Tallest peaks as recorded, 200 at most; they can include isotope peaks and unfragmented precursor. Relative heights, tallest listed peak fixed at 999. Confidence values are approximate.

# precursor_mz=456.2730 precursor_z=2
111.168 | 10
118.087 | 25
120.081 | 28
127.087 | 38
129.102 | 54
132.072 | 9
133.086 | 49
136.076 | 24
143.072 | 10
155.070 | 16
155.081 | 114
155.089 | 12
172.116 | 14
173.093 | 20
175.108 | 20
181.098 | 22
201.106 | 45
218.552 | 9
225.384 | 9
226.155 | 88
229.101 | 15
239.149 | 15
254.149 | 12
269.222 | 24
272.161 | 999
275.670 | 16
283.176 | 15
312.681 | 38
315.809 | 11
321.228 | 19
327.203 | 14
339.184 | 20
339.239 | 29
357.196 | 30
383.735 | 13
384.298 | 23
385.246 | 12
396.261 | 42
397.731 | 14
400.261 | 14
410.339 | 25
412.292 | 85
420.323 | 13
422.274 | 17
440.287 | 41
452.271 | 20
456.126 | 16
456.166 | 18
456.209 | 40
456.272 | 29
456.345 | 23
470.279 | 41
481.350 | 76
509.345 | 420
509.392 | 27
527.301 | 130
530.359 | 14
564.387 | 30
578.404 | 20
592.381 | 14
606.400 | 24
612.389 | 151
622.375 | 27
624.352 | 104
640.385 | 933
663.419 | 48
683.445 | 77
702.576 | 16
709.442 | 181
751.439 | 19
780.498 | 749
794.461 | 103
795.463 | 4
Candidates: {"MPKIGIPGV": "very high"}
Mods: none; Chemical formula: C42H74N10O10S; Error: +0.5 ppm; Backbone bonds with an ion: 8 of 8; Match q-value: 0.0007; Species: Homo sapiens; Residues the ladder does not order: none
Fragment ions: y(3) = 272.161, b(6) = 640.385, y(8) = 780.498, int(PKIGI) = 509.345, a(6) = 612.389, b(5) = 527.301, int(PG) = 155.081, b(8) = 794.461, int(PK) = 226.155, int(KIGI) = 412.292, y(7) = 683.445, a(2) = 201.106, int(PKIG) = 396.261, b(4) = 470.279, int(PG-CO) = 127.087, b(3) = 357.196, p 2+ = 456.272, int(PKI) = 339.239, b(6)-H2O = 622.375, y(1) = 118.087, int(PKIGIP) = 606.400, y(2) = 175.108, b(3)-H2O = 339.184, b(4)-H2O = 452.271, b(2) = 229.101, b(8) 2+ = 397.731, y(3)-H2O = 254.149, y(4) = 385.246, b(8) isotope = 795.463

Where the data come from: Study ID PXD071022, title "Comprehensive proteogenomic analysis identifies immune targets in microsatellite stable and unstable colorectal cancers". Species of origin: Homo sapiens. Recorded for this sample: material: primary tumor tissue (colon); clinical group: colorectal adenocarcinoma; extract: HLA class I peptides (W6/32 immunoprecipitation). Protease treatment was omitted before the peptides were measured. Instrument | Orbitrap Ascend.